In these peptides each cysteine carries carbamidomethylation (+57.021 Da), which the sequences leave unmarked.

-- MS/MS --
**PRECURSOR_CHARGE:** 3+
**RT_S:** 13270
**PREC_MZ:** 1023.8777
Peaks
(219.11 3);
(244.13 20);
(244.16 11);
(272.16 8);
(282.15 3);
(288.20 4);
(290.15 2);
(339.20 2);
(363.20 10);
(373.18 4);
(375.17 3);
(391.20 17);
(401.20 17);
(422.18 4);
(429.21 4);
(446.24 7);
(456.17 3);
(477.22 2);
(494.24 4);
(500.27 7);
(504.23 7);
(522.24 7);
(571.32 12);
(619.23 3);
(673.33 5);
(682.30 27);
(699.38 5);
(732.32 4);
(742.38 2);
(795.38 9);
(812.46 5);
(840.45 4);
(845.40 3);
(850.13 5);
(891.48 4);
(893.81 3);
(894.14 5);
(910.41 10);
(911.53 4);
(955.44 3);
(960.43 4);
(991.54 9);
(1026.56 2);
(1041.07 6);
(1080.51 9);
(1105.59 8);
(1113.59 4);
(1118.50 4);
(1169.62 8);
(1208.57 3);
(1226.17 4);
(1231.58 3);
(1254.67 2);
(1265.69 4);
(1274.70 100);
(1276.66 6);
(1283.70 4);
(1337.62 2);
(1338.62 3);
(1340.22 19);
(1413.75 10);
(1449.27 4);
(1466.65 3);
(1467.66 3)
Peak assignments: 219.11 internal AF, 244.13 b3, 288.20 y2, 290.15 internal AAF, 339.20 internal PLQ, 363.20 a4, 373.18 b4-18, 391.20 b4, 494.24 a5, 504.23 b5-18, 522.24 b5, 571.32 y5, 699.38 y6, 812.46 y7, 891.48 y16^2+, 911.53 y8, 991.54 y18^2+, 1026.56 y9, 1041.07 y19^2+, 1105.59 y20^2+, 1113.59 y10, 1169.62 y21^2+, 1226.17 y22^2+, 1265.69 y12-18, 1274.70 y23^2+, 1283.70 y12, 1340.22 y24^2+, 1413.75 y25^2+, 1449.27 y26^2+
Proposed sequence: TAAFMPLQEVSINRVEGLSDVLQPGEIR (secure)
Modified residues: none; Precursor mass error: +4.8 ppm; Intensity explained: 60%; Bonds covered: 18 of 27; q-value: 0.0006; Observed mass: 3068.611 Da

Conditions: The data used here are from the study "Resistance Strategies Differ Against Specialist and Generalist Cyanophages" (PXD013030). Recorded for this sample: organism: Synechococcus; treatment: cyanophage infection. Proteolysis: trypsin. The peptide ions were fragmented by HCD; the mass spectrometer was Q Exactive.